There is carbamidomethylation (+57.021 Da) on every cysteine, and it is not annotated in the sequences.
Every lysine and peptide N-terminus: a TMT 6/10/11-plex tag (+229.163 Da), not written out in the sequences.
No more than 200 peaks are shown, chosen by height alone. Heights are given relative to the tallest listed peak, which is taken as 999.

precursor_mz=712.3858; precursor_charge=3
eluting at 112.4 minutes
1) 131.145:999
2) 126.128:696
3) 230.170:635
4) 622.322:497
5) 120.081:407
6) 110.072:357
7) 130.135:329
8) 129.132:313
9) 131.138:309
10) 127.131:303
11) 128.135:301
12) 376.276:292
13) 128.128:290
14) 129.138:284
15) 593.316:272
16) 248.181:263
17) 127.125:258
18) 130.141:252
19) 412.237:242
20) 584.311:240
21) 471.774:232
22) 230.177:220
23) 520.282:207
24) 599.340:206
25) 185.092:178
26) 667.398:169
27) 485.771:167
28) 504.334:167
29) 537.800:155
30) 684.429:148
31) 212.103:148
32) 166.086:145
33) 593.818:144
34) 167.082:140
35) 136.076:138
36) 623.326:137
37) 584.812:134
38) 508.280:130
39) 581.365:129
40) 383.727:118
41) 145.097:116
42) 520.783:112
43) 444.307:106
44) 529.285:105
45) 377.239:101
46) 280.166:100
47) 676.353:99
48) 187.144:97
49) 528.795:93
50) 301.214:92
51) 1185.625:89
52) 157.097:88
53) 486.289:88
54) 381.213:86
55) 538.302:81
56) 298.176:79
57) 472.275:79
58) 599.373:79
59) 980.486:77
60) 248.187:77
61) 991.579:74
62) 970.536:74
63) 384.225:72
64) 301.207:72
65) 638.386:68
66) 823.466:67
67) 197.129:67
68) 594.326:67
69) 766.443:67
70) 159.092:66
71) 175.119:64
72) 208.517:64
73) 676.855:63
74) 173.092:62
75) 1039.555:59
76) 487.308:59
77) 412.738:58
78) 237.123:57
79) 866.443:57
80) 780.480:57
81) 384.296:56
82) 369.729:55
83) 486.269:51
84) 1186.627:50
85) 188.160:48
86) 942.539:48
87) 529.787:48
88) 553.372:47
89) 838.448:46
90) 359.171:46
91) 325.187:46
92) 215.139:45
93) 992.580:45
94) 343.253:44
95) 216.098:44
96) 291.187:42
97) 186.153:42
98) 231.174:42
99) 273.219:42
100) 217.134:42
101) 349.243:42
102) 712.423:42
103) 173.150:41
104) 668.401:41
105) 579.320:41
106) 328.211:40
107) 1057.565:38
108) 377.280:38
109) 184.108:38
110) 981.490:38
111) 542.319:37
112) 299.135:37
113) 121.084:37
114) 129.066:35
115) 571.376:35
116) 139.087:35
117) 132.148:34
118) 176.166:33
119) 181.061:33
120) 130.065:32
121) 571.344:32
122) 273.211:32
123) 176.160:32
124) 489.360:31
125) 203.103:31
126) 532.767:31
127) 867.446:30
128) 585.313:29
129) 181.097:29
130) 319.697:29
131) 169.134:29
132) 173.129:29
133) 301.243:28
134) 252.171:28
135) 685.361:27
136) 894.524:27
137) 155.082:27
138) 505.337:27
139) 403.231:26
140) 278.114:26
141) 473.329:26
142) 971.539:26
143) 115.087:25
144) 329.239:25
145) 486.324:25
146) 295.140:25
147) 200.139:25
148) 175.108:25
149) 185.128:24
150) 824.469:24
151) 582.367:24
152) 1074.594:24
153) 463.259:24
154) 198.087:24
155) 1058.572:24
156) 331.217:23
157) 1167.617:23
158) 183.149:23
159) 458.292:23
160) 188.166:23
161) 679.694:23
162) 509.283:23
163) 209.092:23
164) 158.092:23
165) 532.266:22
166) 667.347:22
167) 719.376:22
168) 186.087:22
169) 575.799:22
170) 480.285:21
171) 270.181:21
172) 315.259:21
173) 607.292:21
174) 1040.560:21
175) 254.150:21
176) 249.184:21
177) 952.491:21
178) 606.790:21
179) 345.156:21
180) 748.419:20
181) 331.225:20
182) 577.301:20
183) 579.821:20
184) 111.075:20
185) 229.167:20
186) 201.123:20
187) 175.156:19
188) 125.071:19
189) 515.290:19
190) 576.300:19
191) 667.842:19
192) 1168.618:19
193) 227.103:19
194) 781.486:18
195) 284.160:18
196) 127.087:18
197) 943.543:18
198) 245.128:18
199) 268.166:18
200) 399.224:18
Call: TLHGQGFSQPSLTTLTAF
P(correct): 99%
Other possibilities: none in contention
Modifications: only the fixed ones; Chemical formula: C94[13C]4H152N23[15N]O29; Intensity explained: 55%; Protein match: Prolyl endopeptidase-like (PREPL, Q4J6C6); Organism: Homo sapiens; Neutral mass: 2134.136 Da; Termini: one end was not made by the enzyme; Order taken from the database: P10-S11, L12-T16
Peak identities:
- H immonium, 110.072
- H immonium isotope, 111.075
- F immonium, 120.081
- F immonium isotope, 121.084
- reporter, 126.128
- reporter, 127.125
- reporter, 127.131
- reporter, 128.128
- reporter, 128.135
- reporter, 129.132
- reporter, 129.138
- reporter, 130.135
- reporter, 130.141
- reporter, 131.138
- reporter, 131.145
- reporter isotope, 132.148
- y1+, 166.086
- intact tag, 230.170
- intact tag isotope, 231.174
- y2+, 237.123
- internal-PSL-H2O, 280.166
- b3++, 291.187
- internal-PSL, 298.176
- b4++, 319.697
- b1+, 331.217
- b5++, 383.727
- b5++ isotope, 384.225
- internal-PSLT, 399.224
- b6-H2O++, 403.231
- b6++, 412.237
- b6++ isotope, 412.738
- b2+, 444.307
- b7++, 485.771
- b7++ isotope, 486.269
- b8-H2O++, 520.282
- b8-H2O++ isotope, 520.783
- b8++, 529.285
- b8++ isotope, 529.787
- a3+, 553.372
- b3+, 581.365
- b3+ isotope, 582.367
- b9-H2O++, 584.311
- b9-H2O++ isotope, 584.812
- b9-H2O++ 2nd isotope, 585.313
- b9++, 593.316
- b9++ isotope, 593.818
- b4+, 638.386
- b11-H2O++, 676.353
- b11-H2O++ isotope, 676.855
- b11++, 685.361
- b5+, 766.443
- b6+, 823.466
- b6+ isotope, 824.469
- a7+, 942.539
- a7+ isotope, 943.543
- b7+, 970.536
- b7+ isotope, 971.539
- b8-H2O+, 1039.555
- b8-H2O+ isotope, 1040.560
- b8+, 1057.565
- b8+ isotope, 1058.572
- b9-H2O+, 1167.617
- b9-H2O+ isotope, 1168.618
- b9+, 1185.625
- b9+ isotope, 1186.627

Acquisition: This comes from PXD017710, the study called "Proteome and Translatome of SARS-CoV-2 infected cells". Sample origin: Homo sapiens. Sample conditions: run type: fraction series; material: cells; fraction: 8. Protease: trypsin. Instrument: Q Exactive HF (fragmentation by HCD).